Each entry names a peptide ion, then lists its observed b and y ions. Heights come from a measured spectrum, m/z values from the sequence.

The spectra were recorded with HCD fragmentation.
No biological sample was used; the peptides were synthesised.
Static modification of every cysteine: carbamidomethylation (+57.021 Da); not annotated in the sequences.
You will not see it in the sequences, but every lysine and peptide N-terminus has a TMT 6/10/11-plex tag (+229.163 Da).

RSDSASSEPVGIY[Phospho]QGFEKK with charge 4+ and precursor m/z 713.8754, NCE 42
294.669 = 87 b3(2+), 338.185 = 10 b4(2+), 367.270 = 15 y2(2+), 373.703 = 11 b5(2+), 376.276 = 100 y1,
386.271 = 9 b1, 417.219 = 23 b6(2+), 431.792 = 14 y3(2+), 460.735 = 29 b7(2+), 505.326 = 24 y4(2+),
525.257 = 87 b8(2+), 533.837 = 71 y5(2+), 573.783 = 80 b9(2+), 588.330 = 33 b3, 597.866 = 42 y6(2+),
623.317 = 13 b10(2+), 651.828 = 29 b11(2+), 719.381 = 51 y7(2+), 733.534 = 10 y2, 746.399 = 10 b5,
775.923 = 8 y8(2+), 804.434 = 48 y9(2+), 833.431 = 19 b6, 853.968 = 10 y10(2+), 902.494 = 22 y11(2+),
920.464 = 22 b7, 1049.506 = 42 b8, 1066.666 = 16 y5, 1302.649 = 10 b11

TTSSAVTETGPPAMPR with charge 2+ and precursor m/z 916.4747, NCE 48
175.119 = 49 y1, 272.172 = 65 y2, 331.218 = 60 b1, 403.212 = 12 y3, 432.266 = 32 b2,
474.249 = 5 y4, 519.298 = 38 b3, 571.302 = 10 y5, 606.330 = 80 b4, 668.355 = 24 y6,
677.367 = 100 b5, 725.376 = 18 y7, 776.435 = 51 b6, 826.424 = 22 y8, 877.483 = 15 b7,
955.467 = 3 y9, 1006.525 = 12 b8, 1056.514 = 3 y10, 1107.573 = 4 b9, 1155.583 = 4 y11,
1164.595 = 6 b10, 1313.652 = 2 y13

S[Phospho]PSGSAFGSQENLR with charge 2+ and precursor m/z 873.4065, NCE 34
175.119 = 54 y1, 288.203 = 12 y2, 397.169 = 100 b1, 402.246 = 29 y3, 531.289 = 9 y4,
659.347 = 5 y5, 675.326 = 4 y13(2+), 725.307 = 3 b5, 746.379 = 9 y6, 796.344 = 3 b6,
803.401 = 19 y7, 943.412 = 5 b7, 950.469 = 14 y8, 1021.506 = 13 y9, 1108.538 = 8 y10,
1165.560 = 16 y11, 1252.592 = 10 y12, 1349.644 = 72 y13